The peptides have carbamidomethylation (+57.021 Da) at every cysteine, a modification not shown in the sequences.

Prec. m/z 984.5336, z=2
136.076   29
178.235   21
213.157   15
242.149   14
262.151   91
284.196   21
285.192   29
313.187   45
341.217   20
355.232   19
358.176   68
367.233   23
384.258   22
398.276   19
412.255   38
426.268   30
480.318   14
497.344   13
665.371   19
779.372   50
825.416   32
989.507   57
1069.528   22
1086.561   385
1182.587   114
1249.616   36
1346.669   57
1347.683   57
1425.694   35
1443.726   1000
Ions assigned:
- 262.151: y2 +SR
- 779.372: y7
- 989.507: y9 +PL
- 1086.561: y10 +P
- 1249.616: y11 +Y
- 1346.669: y12 +P
- 1443.726: y13 +P
- 213.157: b2 +LV
- 284.196: b3 +A
- 355.232: b4 +A
- 412.255: b5 +G
- 1069.528: y10-NH3
- 1425.694: y13-H2O
- 384.258: a5
- 242.149: internal-VAA
- 313.187: internal-AAGL
- 358.176: internal-PPY
- 136.076: Imm-Y
- 1347.683: y12 isotope
Sequences that fit:
1. LVAAGLPPYPPLPAAYDSR (0.99)
PTMs: none
Error: +0.5 ppm
Taxon: Trichoplusia ni
Measured neutral mass: 1967.053 Da
Order taken from the database: L1-V2, P11-L12, P13-D17, S18-R19

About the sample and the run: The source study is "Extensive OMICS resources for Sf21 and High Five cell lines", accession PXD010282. Species listed for the study: Spodoptera frugiperda and Trichoplusia ni. Sample conditions: strain: High Five; material: cells; extract: tryptic peptides, high pH reversed-phase prefractionated; method: MaxQuant Andromeda peak list, HCD FTMS. Protease: trypsin. Charge deconvolution was applied to those fragments whose charge was readable.